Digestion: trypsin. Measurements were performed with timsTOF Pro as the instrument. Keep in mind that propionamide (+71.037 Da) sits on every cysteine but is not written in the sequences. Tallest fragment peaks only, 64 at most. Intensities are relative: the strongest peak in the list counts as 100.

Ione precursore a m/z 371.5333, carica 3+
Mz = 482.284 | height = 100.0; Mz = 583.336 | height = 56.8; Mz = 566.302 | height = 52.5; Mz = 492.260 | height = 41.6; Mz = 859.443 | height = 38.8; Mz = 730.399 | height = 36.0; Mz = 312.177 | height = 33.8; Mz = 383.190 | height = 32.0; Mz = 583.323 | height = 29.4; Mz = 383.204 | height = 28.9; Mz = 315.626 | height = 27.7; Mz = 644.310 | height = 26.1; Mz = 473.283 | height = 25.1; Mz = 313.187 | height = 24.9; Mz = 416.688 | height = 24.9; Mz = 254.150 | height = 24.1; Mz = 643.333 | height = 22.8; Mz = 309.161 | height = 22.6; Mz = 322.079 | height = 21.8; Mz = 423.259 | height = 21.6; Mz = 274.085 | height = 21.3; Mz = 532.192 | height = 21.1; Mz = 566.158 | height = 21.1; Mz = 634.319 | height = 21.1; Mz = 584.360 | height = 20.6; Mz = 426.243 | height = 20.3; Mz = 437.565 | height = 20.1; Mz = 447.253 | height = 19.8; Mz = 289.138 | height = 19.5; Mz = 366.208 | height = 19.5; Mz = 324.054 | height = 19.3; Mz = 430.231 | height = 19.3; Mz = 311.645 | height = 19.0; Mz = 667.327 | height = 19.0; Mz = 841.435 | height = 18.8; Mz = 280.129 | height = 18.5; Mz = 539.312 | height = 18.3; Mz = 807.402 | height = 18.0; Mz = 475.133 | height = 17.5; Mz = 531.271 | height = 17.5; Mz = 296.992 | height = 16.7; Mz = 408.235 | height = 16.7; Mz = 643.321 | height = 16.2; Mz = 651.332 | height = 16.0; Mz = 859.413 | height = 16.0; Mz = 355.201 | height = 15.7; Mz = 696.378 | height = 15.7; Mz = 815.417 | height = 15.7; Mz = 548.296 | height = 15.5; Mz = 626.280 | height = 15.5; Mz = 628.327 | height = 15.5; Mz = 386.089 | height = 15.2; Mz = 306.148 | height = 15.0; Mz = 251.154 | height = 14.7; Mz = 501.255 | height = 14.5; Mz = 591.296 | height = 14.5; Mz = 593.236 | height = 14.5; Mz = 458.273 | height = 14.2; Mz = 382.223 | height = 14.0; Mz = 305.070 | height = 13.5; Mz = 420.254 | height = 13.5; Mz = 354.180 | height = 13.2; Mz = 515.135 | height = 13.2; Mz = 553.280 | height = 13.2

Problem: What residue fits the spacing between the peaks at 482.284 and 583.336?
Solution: Between the peaks lies a gap of 101.052, matching threonine (T), for which the residue mass is 101.048.

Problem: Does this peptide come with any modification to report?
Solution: No, none to report.

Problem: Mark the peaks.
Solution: y2+ +HR (312.177) | y4+ +GL (482.284) | y5+ +T (583.336) | y6+ +F (730.399) | y7+ +E (859.443) | b3+ +PGV (254.150) | b4+ +E (383.190) | y3-NH3+ (408.235) | y5-NH3+ (566.302) | y7-H2O+ (841.435) | internal-FTG (306.148)

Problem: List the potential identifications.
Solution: PGVEFTGLHR (99%)

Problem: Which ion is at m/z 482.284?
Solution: That's y4+ at m/z 482.284, in other words the last 4 residues (GLHR), charge 1+.

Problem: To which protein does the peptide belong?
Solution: Lethal(2) giant larvae protein homolog 1 (LLGL1, Q15334), residues 64 to 73.